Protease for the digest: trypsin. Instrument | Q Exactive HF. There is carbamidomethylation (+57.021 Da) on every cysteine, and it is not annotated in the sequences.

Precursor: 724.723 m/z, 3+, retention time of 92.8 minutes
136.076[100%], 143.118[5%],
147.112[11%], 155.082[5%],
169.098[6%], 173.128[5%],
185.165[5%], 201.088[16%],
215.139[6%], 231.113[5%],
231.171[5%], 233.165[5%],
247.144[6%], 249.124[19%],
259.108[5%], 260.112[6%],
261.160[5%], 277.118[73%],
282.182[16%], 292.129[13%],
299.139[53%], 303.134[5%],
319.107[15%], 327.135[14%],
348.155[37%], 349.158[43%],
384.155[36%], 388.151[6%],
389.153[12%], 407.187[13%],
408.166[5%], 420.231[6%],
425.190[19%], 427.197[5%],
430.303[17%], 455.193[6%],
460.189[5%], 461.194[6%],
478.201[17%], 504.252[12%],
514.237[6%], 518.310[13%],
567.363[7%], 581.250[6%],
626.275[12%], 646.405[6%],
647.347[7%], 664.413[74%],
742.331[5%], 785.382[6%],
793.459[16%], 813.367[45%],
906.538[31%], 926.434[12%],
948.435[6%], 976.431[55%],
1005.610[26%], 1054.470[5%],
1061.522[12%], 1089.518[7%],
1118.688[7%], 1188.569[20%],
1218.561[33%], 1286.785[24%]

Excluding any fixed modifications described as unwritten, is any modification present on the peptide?
No, nothing to report.

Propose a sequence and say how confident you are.
YYGAICASPALVLEPHGLLK - 0.99

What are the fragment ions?
136.076: immonium Y, 147.112: y1, 282.182: internal-PAL, 292.129: internal-YGA, 299.139: a2, 319.107: internal-CAS, 327.135: b2, 384.155: b3, 427.197: a4, 430.303: y4, 455.193: b4, 518.310: internal-PHGLL, 567.363: y5, 664.413: y6, 793.459: y7, 906.538: y8, 1005.610: y9, 1054.470: b10, 1118.688: y10, 1286.785: y12